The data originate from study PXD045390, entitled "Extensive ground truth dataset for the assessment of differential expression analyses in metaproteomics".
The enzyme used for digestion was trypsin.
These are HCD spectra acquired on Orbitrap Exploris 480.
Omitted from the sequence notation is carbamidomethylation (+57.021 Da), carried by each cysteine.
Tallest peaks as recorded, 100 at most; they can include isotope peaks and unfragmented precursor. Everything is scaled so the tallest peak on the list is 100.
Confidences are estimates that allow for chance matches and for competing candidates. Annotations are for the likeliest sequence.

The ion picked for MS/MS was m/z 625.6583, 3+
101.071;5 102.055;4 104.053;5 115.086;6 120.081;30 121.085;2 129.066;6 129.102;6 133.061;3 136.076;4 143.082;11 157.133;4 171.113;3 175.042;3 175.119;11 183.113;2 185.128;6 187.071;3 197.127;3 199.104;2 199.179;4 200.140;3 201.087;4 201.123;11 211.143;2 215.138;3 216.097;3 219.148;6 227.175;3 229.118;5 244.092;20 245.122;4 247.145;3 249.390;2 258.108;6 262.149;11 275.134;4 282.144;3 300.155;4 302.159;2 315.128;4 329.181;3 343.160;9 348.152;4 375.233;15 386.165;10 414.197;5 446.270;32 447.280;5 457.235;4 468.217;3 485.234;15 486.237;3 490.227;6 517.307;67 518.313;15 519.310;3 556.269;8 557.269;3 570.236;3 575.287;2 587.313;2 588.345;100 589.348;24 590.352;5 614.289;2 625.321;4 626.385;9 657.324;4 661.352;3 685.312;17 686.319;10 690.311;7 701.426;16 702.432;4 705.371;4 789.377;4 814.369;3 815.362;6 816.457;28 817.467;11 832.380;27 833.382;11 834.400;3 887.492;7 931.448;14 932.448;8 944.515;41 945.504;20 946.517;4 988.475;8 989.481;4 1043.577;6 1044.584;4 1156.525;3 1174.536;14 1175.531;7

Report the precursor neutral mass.
First m/z − 1.00728, then × 3: 1873.953 Da.

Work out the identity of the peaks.
588.345 is y6; 517.307 is y5; 944.515 is y10; 446.270 is y4; 120.081 is imm(F); 816.457 is y8; 832.380 is b8; 589.348 is y6 isotope; 244.092 is internal DQ; 685.312 is b7; 701.426 is y7; 485.234 is b5; 518.313 is y5 isotope; 375.233 is y3; 1174.536 is b12; 931.448 is b9; 833.382 is b8 isotope; 175.119 is y1; 262.149 is y2; 201.123 is internal LS; 143.082 is b2; 817.467 is y8 isotope; 386.165 is b4; 686.319 is b7 isotope; 343.160 is internal DQV; 988.475 is b10; 932.448 is b9 isotope; 556.269 is b6; 1175.531 is b12 isotope; 887.492 is y9; 129.066 is internal GA; 258.108 is b3; 115.086 is a2; 815.362 is b8-NH3; 219.148 is internal FV-CO; 1043.577 is y11; 185.128 is internal IA; 229.118 is internal DI; 101.071 is imm(Q); 590.352 is y6 2nd isotope; 414.197 is internal ADQV; 315.128 is internal ADQ; 300.155 is internal VAE; 102.055 is imm(E); 457.235 is a5; 201.087 is internal AE; 989.481 is b10 isotope; 157.133 is internal IA-CO; 245.122 is y2-NH3; 1044.584 is y11 isotope; 348.152 is internal AEF; 702.432 is y7 isotope; 814.369 is b8-H2O; 1156.525 is b12-H2O; 486.237 is b5 isotope; 557.269 is b6 isotope; 216.097 is internal DQ-CO; 187.071 is internal AD; 171.113 is internal VA; 282.144 is internal VAE-H2O; 247.145 is internal FV; 183.113 is internal LS-H2O; 121.085 is imm(F) isotope; 587.313 is y12-NH3++

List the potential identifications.
AADQVAEFVGADIAAALSR
Match confidence: confident, 99%
Alternative assignments: -

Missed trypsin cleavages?
Missed sites: 0.

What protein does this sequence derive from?
LPS-assembly lipoprotein (RL4733, Q1MA24, Rhizobium johnstonii), residues 139 to 157; number of other genes with the same peptide: 11.

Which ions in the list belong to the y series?
y1, y2, y3, y4, y5, y6, y7, y8, y9, y10 and y11.

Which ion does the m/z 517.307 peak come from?
The peak at m/z 517.307 is the ion y5, which here means the last 5 residues (AALSR), charge 1+.